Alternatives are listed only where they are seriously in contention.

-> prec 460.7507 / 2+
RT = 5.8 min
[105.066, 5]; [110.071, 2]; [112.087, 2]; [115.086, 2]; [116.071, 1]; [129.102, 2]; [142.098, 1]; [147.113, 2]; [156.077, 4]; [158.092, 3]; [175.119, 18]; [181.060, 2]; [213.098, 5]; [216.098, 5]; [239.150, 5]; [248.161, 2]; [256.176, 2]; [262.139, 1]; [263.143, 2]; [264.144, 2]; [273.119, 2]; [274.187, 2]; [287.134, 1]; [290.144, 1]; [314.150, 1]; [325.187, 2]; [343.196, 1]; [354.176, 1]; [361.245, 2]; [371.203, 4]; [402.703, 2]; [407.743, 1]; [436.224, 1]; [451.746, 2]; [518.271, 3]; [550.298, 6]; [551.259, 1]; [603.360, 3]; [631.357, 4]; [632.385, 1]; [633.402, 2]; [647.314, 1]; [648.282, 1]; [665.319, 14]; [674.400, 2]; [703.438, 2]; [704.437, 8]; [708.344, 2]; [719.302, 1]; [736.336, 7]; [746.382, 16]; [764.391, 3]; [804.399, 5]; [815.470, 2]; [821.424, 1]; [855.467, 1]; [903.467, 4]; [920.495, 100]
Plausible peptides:
1) VRDFLDR (99%)
Formula: C40H65N13O12; Monoisotopic mass: 919.4876 Da; Precursor error: -0.8 ppm; Matched intensity: 69%; Order not shown by the fragments: none
Fragment assignments:
  112.087 immonium R-NH3
  158.092 y1-NH3
  175.119 y1
  239.150 b2-NH3
  256.176 b2
  273.119 y2-NH3
  290.144 y2
  354.176 b3-NH3
  371.203 b3
  402.703 y6-NH3++
  451.746 parent-H2O++
  518.271 b4
  550.298 y4
  603.360 a5
  631.357 b5
  647.314 y5-H2O
  665.319 y5
  746.382 b6
  804.399 y6-NH3
  821.424 y6
  920.495 parent

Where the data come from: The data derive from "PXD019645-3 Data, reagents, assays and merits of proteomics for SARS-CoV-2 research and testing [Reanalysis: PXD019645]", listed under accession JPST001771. Conditions of this sample: material: cells. The sample was digested using trypsin. Analysis was carried out on Orbitrap Fusion Lumos.